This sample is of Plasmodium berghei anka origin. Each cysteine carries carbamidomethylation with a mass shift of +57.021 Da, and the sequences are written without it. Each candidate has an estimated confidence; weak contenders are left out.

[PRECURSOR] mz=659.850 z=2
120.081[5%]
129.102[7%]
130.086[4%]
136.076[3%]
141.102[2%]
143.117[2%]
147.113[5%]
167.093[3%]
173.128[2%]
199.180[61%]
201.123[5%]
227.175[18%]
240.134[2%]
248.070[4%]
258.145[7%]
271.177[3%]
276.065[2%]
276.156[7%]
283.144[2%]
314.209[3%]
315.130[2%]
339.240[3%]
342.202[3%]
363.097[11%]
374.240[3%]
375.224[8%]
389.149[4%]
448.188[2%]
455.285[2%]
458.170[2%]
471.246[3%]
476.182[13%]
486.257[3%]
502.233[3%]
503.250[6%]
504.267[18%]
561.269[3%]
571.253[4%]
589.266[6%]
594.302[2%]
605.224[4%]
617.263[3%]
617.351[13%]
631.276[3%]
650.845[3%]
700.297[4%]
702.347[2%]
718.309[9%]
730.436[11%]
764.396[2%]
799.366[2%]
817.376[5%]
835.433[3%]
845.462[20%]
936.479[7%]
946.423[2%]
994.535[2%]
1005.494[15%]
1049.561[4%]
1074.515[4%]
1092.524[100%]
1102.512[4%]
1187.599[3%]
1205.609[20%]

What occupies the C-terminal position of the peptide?
The residue is lysine (K).

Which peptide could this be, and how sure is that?
ILSCDLIEVEK
Match confidence: firm, 99%

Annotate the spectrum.
1092.524 y9 | 199.180 a2 | 1205.609 y10 | 845.462 y7 | 227.175 b2 | 504.267 y4 | 1005.494 y8 | 476.182 int(LSCD) | 617.351 y5 | 730.436 y6 | 363.097 int(SCD) | 375.224 y3 | 129.102 y1-H2O | 258.145 y2-H2O | 276.156 y2 | 589.266 b5 | 503.250 y8^2 | 147.113 y1 | 201.123 int(LS) | 571.253 b5-H2O | 248.070 int(SC) | 1074.515 y9-H2O | 389.149 int(CDL) | 130.086 y1-NH3 | 471.246 int(DLIE) | 561.269 a5 | 342.202 int(DLI) | 314.209 b3 | 486.257 y4-H2O | 650.845 prec-H2O^2 | 502.233 int(CDLI) | 1187.599 y10-H2O | 276.065 int(CD) | 702.347 b6 | 173.128 int(LS-CO) | 594.302 y10-H2O^2 | 455.285 int(LIEV)

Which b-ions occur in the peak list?
b2, b3, b5 and b6.

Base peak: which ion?
m/z 1092.524 represents y9, namely the last 9 residues (SCDLIEVEK), charge 1+.

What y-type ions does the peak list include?
y1, y2, y3, y4, y5, y6, y7, y8, y9 and y10.

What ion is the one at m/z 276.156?
At m/z 276.156 the ion is y2, which denotes the last 2 residues (EK), charge 1+.